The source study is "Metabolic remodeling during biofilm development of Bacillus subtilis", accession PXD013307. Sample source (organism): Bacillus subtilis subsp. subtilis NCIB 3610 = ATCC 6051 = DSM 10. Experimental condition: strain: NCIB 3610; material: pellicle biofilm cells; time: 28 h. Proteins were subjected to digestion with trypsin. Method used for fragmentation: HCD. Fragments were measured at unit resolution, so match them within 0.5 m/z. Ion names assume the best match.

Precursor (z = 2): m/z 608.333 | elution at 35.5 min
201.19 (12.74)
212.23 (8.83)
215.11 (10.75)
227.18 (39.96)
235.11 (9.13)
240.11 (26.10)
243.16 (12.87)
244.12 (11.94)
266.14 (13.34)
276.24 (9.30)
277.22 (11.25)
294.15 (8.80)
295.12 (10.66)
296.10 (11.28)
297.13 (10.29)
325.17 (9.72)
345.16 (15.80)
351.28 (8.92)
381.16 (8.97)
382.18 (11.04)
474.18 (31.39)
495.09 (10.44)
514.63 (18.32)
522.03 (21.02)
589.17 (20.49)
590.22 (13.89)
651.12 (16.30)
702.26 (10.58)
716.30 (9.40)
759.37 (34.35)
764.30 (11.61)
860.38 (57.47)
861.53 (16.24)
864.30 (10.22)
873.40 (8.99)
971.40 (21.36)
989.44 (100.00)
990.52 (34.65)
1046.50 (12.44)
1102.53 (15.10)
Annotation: {"y3+": 345.16, "y4+": 474.18, "y5+": 589.17, "y5++": 295.12, "y6+": 702.26, "y7+": 759.37, "y8+": 860.38, "y9+": 989.44, "y10+": 1102.53, "b2+": 227.18, "y9-H2O+": 971.40, "y8+ isotope": 861.53, "y9+ isotope": 990.52}
Best match: IIETGLDEGLR
Probability: 0.99
Mods: none; Formula: C52H90N14O19; Calculated mass: 1214.6507 Da; Share of listed intensity explained: 55%; Cleavages seen: 8 of 10; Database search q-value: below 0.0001; Source protein: Uncharacterized HTH-type transcriptional regulator YfiR (yfiR, O31560); Residues: 63-73; Neutral mass: 1214.651 Da; Order taken from the database: G9-R11